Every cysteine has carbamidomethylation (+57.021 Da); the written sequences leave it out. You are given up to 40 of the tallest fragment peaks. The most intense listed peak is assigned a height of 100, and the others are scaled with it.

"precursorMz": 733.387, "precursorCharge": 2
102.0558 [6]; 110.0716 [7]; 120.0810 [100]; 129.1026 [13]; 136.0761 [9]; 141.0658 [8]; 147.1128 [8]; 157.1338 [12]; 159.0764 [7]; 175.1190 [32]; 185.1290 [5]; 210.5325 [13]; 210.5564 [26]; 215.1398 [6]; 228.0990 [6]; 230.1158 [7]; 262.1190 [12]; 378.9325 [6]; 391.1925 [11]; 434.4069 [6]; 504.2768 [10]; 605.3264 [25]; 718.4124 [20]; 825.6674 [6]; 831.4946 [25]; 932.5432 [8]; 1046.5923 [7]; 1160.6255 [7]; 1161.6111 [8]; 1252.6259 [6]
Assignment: ASFNNTIITITDR (confidence 0.99)
Mods: none
Calculated monoisotopic mass: 1464.7573 Da
Cleavages seen: 10 of 12
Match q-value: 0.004
Measured neutral mass: 1464.759 Da
Residues whose order the peaks leave open: A1-S2, T11-D12
Fragment matches: 120.08 [imm(F)]; 175.12 [y1+]; 605.33 [y5+]; 831.49 [y7+]; 718.41 [y6+]; 262.12 [int FN]; 391.19 [y3+]; 504.28 [y4+]; 932.54 [y8+]; 141.07 [b2-H2O+]; 159.08 [b2+]; 1046.59 [y9+]; 1160.63 [y10+]; 215.14 [int TI]

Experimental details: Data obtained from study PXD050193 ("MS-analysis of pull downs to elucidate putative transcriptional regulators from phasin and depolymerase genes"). Sample organism: Cupriavidus necator H16. Recorded for this sample: strain: Re2058/pCB113 (derived from H16); material: promoter pull-down eluate from crude protein extract; medium: mineral salts medium with canola oil and urea; treatment: promoter DNA pull-down. Proteins were cut into peptides with trypsin. Instrument = Q Exactive HF. Charge deconvolution was applied to those fragments whose charge was readable.